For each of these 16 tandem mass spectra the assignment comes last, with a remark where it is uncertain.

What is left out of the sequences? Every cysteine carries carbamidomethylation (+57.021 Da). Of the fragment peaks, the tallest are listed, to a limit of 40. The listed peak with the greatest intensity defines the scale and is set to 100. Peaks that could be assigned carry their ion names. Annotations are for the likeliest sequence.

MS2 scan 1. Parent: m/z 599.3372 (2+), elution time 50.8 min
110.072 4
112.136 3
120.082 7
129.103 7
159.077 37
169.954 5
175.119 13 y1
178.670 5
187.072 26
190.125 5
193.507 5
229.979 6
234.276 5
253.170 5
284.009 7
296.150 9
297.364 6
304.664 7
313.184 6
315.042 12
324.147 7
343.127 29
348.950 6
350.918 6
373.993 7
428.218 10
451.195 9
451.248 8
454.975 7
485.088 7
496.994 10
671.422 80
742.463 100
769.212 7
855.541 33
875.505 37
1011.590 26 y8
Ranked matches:
- WRLAWGRPR (confidence 0.60)
- KINQLPEAER (confidence 0.05)

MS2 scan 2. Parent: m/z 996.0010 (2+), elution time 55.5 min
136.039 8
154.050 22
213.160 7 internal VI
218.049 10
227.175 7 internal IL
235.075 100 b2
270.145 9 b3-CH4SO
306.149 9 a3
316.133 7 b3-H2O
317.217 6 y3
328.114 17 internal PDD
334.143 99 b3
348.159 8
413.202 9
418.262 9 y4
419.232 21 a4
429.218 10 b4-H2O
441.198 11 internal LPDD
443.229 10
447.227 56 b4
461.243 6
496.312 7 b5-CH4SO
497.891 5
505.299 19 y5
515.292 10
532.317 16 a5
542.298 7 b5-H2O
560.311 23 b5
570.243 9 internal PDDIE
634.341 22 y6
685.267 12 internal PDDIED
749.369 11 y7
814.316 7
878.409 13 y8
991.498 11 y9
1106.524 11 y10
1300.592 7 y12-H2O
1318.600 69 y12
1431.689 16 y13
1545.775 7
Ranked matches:
- SM[Oxidation]VILLPDDIEDESTGLK (confidence 0.99)
Formula: C85H143N19O33S

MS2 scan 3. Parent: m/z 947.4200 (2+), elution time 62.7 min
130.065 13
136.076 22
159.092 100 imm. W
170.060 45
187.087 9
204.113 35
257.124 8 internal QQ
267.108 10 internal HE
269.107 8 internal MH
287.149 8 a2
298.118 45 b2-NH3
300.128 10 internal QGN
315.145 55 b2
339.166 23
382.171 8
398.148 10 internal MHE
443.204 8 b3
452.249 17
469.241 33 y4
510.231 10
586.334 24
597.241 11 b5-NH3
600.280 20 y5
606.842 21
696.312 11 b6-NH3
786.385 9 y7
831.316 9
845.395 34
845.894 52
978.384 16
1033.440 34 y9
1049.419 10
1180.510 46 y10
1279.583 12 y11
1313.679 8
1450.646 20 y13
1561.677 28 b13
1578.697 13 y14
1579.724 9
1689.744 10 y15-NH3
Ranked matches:
- WQQGNVFSCSVMHEAL at M+1 (confidence 0.90)
Formula: C82H121N23O25S2

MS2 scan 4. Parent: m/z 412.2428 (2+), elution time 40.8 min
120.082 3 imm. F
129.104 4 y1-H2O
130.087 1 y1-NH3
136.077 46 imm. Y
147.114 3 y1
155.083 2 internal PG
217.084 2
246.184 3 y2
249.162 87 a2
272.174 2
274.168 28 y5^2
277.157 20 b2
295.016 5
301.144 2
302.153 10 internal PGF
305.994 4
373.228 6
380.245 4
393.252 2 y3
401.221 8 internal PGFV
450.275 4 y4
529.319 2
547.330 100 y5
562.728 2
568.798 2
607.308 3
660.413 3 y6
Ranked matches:
- YLPGFVK (confidence 0.99)
Formula: C42H62N8O9

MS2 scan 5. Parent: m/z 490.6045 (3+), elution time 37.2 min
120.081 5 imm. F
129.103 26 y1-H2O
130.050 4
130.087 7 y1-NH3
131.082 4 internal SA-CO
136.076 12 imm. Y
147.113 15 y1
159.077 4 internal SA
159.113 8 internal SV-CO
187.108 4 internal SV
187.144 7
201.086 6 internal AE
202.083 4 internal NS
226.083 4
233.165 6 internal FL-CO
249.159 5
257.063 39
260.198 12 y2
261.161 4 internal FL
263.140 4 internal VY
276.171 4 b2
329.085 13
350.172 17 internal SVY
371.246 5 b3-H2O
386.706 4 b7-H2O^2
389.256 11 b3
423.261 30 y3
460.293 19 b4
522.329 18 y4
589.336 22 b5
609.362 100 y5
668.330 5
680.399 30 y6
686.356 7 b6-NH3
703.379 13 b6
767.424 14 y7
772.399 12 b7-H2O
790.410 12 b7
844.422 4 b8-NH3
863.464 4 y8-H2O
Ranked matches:
- KFLAENSASVYIK (confidence 0.99)
Formula: C68H108N16O20

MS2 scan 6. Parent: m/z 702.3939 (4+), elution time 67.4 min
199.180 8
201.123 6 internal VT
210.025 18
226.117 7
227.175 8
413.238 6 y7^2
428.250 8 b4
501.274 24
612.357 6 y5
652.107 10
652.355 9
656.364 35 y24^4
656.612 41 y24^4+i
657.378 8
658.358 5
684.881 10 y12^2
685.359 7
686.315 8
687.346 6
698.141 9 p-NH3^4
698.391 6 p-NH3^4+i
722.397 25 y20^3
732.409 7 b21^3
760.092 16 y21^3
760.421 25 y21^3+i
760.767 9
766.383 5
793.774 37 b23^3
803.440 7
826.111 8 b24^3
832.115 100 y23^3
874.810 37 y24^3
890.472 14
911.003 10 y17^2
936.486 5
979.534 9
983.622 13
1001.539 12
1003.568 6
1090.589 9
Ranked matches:
- ALKDTLTSRPAQGVVTTLENVSPPRR (confidence 0.90)
Formula: C120H208N38O39

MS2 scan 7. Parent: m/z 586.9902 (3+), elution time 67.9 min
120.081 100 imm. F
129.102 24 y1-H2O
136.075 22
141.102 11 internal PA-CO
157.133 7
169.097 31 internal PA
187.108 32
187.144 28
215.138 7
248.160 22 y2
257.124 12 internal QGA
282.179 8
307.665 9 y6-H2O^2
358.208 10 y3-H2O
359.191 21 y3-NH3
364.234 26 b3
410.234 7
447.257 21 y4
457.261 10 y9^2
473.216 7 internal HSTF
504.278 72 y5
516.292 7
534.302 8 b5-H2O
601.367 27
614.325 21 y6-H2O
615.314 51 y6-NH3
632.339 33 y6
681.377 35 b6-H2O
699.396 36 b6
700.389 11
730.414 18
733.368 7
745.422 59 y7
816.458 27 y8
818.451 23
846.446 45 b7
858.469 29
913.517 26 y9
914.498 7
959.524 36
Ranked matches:
- LLHSTFFPALQGAQTK (confidence 0.99)
Formula: C82H127N21O22

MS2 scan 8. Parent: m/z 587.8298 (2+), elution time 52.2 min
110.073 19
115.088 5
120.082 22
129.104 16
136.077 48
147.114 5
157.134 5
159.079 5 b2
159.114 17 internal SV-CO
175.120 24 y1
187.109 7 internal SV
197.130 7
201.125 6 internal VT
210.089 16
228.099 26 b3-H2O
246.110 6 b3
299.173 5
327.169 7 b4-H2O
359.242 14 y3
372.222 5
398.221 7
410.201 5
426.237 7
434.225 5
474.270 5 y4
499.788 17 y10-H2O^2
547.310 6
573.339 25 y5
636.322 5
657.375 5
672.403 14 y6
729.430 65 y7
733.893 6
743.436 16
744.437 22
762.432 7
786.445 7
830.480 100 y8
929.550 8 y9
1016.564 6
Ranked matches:
- ASSVTGVVDLAR (confidence 0.99)
Formula: C49H87N15O18

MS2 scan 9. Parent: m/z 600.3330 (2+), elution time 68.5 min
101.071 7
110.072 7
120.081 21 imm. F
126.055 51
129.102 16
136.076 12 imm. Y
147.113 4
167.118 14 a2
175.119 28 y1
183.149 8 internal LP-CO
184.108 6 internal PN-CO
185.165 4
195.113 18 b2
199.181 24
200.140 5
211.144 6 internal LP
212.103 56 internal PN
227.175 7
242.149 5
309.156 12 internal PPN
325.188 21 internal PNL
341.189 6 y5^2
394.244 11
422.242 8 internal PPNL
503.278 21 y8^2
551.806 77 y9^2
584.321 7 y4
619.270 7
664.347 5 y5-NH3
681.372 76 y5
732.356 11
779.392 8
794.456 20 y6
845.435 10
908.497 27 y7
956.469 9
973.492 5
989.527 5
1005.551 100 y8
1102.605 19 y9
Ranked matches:
- PPPNLPYFVR (confidence 0.99)
Formula: C59H86N14O13

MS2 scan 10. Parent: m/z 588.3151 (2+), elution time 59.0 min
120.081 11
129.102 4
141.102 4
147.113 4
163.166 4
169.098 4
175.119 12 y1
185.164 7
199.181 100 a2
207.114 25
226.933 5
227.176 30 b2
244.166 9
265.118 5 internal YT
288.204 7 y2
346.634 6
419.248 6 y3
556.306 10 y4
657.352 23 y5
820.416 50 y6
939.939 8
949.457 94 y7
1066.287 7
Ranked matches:
- LIEYTHMLR (confidence 0.99)
Formula: C53H86N14O14S

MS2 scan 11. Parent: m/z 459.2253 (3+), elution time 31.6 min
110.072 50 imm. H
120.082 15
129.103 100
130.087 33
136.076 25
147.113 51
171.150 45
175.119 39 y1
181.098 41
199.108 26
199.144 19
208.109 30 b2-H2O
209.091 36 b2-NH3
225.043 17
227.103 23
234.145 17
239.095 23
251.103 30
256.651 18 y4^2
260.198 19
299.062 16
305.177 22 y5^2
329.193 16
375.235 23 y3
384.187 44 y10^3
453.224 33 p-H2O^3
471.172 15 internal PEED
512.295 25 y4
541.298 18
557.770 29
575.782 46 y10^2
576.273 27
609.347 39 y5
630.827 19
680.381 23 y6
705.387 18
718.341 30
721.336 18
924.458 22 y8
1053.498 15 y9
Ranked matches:
- QPPEEDAPHSLR (confidence 0.99)
Formula: C58H90N18O21

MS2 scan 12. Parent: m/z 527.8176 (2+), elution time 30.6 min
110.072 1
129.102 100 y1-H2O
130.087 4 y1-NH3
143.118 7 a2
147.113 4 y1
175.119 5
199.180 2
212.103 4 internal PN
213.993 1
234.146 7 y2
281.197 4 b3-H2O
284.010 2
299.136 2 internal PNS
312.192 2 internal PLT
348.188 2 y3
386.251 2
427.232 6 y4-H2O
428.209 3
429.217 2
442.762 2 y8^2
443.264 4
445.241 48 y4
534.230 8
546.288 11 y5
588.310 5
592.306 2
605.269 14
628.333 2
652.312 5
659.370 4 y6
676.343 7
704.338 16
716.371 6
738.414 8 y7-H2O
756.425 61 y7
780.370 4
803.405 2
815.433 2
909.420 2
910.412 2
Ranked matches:
- GLKPLTPNSK (confidence 0.99)
Formula: C47H83N13O14

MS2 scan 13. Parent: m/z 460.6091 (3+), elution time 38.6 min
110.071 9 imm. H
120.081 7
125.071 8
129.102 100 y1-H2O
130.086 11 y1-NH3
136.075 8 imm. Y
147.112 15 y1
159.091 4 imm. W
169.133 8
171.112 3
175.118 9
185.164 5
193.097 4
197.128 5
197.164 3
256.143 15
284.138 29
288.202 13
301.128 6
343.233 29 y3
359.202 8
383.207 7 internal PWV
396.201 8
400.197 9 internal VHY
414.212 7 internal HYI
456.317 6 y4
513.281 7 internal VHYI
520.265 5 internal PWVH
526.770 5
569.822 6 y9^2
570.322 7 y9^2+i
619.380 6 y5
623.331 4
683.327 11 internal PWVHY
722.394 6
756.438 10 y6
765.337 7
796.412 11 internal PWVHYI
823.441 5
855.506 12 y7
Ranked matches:
- LKPWVHYIPVK (confidence 0.99)
Formula: C70H106N16O13

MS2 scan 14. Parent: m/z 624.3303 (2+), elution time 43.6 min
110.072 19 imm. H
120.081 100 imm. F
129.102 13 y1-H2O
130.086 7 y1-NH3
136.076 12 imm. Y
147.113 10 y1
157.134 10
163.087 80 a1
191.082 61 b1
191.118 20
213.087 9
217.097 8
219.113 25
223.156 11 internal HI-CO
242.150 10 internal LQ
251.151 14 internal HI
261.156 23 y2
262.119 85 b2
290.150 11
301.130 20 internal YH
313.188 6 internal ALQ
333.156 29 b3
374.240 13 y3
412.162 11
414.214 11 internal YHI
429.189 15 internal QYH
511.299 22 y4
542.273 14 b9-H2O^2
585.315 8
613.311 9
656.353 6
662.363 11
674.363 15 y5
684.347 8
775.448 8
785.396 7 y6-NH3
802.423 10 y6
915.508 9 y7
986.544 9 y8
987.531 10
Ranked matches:
- [Carbamyl]-FAALQYHINK (confidence 0.99)
Formula: C58H86N16O15

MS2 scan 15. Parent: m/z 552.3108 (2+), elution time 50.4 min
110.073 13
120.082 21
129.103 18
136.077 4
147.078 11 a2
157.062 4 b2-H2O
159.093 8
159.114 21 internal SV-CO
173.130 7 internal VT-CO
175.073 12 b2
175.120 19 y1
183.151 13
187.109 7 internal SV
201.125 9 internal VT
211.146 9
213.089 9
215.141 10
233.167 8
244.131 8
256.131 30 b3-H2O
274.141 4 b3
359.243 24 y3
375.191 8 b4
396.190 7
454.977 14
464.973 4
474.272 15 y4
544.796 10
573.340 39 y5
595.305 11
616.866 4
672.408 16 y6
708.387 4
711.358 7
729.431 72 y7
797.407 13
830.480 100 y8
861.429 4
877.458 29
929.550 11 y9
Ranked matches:
- SSVTGVVDLAR (confidence 0.99)
Formula: C46H82N14O17

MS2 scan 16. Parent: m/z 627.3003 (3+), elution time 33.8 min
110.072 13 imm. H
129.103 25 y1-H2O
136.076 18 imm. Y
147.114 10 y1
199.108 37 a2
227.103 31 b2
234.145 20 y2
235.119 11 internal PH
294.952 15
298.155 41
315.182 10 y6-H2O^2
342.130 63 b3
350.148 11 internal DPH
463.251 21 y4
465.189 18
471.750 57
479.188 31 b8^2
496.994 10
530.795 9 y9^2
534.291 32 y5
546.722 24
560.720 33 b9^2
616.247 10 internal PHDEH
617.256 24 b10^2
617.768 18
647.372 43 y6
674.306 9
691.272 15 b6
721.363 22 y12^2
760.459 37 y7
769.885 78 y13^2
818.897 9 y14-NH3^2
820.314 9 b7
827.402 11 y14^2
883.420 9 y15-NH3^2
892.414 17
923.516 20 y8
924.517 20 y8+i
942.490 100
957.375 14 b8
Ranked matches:
- PEDPHDEHYLLATQSK (confidence 0.99)
Formula: C82H122N22O29

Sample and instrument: The sample material stems from Homo sapiens. Fragmentation used: HCD.